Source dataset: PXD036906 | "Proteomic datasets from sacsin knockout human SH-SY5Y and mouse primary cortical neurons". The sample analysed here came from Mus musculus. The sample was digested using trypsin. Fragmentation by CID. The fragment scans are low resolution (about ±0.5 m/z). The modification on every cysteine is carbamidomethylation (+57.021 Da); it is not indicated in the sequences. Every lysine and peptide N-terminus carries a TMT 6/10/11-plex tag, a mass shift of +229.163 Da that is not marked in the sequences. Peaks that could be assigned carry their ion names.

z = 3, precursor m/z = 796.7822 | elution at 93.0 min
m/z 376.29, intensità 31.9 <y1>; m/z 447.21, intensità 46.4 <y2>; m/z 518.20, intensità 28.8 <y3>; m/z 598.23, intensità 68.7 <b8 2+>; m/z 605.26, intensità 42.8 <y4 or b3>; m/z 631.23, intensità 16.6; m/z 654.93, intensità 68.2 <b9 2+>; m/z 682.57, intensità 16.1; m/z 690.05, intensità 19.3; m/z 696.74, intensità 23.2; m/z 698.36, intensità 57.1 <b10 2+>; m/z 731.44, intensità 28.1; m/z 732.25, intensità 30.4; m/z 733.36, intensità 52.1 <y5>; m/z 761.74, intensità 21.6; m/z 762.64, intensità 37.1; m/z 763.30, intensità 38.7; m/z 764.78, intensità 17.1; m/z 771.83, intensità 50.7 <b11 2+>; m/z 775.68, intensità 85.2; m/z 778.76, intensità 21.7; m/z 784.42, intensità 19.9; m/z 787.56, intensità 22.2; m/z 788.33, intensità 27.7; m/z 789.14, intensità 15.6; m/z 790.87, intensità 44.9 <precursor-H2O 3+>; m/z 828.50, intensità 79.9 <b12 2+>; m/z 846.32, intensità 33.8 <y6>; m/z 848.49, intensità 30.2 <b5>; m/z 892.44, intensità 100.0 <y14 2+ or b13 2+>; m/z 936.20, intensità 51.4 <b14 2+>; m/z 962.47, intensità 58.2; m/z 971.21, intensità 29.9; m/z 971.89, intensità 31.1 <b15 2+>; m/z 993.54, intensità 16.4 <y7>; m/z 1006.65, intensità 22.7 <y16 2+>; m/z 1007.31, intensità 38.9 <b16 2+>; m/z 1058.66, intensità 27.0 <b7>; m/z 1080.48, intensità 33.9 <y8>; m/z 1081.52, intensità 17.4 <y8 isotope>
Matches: {"FDLNEPLHLSFLQSAAK": "99%"}
Molecular formula: C105[13C]8H176N24[15N]2O30
Calculated monoisotopic mass: 2387.3255 Da
Precursor mass error: -0.3 ppm
Bond coverage: 11 of 16
Source protein: Ubiquitin-like modifier-activating enzyme 6 (Uba6, Q8C7R4)